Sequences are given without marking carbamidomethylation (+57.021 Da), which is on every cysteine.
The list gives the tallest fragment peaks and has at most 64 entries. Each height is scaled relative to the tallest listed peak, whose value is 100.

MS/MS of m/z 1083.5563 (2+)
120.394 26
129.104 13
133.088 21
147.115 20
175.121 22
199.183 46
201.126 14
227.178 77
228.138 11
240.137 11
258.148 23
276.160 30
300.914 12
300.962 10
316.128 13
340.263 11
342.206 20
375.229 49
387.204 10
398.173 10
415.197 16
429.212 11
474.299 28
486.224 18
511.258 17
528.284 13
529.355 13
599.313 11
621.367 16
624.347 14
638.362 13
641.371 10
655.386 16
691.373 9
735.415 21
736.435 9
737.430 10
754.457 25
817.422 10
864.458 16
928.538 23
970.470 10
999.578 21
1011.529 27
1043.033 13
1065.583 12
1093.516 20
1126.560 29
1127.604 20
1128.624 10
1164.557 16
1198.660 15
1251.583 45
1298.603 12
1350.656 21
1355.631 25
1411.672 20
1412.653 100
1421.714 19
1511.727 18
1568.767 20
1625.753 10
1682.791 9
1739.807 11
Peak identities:
147.115 y1
276.160 y2
375.229 y3
474.299 y4
621.367 y5
735.415 y6
864.458 y7
1011.529 y8
1126.560 y9
1298.603 y11
1355.631 y12
1412.653 y13
1511.727 y14
1625.753 y15
1682.791 y16
1739.807 y17
970.470 y19 2+
227.178 b2
340.263 b3
655.386 b7
754.457 b8
129.104 y1-H2O
258.148 y2-H2O
638.362 b7-NH3
737.430 b8-NH3
199.183 a2
201.126 int LS
316.128 int SGGN
Possible sequences:
1. LLLSGGNVGGGDN[Deamidated]FENFVVEK [0.99]
Chemical formula: C96H148N24O33 | Monoisotopic mass: 2165.0641 Da | Backbone bonds with an ion: 18 of 20 | Precursor neutral mass: 2165.098 Da

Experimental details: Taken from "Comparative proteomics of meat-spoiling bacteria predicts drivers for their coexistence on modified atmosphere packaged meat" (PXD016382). The sample: material: bacterial cells; medium: meat simulation medium; time: exponential growth phase. The digestion used trypsin. MS/MS on Q Exactive HF-X, fragmentation by HCD.